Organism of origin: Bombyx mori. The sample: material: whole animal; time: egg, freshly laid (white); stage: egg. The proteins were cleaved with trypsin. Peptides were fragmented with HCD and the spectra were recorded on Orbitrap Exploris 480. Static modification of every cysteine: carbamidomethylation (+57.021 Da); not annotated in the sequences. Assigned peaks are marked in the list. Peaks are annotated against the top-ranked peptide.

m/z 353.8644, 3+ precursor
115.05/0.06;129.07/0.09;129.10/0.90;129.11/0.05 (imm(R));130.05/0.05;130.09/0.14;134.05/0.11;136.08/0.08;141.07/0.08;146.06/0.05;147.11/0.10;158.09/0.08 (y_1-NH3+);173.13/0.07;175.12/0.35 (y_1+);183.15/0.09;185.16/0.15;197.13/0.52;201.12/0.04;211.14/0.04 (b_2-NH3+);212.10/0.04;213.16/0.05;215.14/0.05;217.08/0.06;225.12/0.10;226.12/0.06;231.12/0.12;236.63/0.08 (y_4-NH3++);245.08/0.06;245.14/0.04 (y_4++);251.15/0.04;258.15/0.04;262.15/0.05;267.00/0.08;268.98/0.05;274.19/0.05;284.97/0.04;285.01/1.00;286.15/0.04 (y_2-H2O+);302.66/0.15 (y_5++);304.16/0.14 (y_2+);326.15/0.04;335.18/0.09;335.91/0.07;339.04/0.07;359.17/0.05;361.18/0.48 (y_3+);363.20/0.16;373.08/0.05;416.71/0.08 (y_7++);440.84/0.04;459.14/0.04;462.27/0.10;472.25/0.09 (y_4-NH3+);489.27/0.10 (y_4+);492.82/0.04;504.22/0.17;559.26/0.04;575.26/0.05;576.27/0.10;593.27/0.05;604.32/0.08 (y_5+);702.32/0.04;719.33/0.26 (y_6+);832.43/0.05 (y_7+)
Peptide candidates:
1. KVIDDKGER, 99%
Molecular formula: C44H78N14O16 | Monoisotopic mass: 1058.5720 Da | Error: -0.6 ppm | From protein: Heat shock protein hsp23.7 (Hsp23.7, Q5R1P4) | Position in protein: 165-173 | Organism: Bombyx mori | Observed mass: 1058.571 Da | Order taken from the database: K1-V2